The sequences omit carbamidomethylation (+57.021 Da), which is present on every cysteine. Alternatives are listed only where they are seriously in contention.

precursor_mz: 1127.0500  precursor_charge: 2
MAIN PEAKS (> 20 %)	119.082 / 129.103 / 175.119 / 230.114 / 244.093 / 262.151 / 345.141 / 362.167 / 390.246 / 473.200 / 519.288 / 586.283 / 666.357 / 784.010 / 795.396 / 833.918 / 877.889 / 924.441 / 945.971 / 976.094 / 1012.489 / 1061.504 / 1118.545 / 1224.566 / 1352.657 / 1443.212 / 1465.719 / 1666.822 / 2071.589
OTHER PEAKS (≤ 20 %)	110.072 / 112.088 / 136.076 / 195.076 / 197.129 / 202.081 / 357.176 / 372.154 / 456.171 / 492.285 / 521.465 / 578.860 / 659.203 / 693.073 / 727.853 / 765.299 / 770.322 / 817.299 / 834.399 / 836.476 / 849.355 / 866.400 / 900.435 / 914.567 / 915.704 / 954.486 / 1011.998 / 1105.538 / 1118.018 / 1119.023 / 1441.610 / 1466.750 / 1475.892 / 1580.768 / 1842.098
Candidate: TQDQISNIKYHEEFEKSR with an M+1 precursor (probable)
Modifications: none
Elemental formula: C97H150N28O34
Bonds covered: 14 of 17
From protein: LIM and SH3 domain protein 1 (LASP1, Q14847)
Position in protein: 113-130
Taxon: Homo sapiens
Observed mass: 2252.085 Da (M+1 peak)
Order not shown by the fragments: T1-Q2, S6-I8
Peak assignments: 175.119 -> y1 | 262.151 -> y2 | 390.246 -> y3 | 519.288 -> y4 | 666.357 -> y5 | 795.396 -> y6 | 924.441 -> y7 | 1061.504 -> y8 | 1224.566 -> y9 | 1352.657 -> y10 | 1666.822 -> y13 | 833.918 -> y13 2+ | 954.486 -> y15 2+ | 1011.998 -> y16 2+ | 230.114 -> b2 | 345.141 -> b3 | 473.200 -> b4 | 586.283 -> b5 | 900.435 -> b8 | 945.971 -> y15-NH3 2+ | 456.171 -> b4-NH3 | 202.081 -> internal SN | 244.093 -> internal QD | 357.176 -> internal DQI | 372.154 -> internal QDQ | 110.072 -> imm(H) | 112.088 -> imm(R-NH3) | 136.076 -> imm(Y)

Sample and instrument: Sample species: Homo sapiens. Conditions of this sample: material: peripheral blood mononuclear cells; treatment: untreated control; extract: nuclear proteins; method: Q Exactive LC-MS/MS. The protein sample was treated with trypsin for digestion. Fragmentation mode: HCD.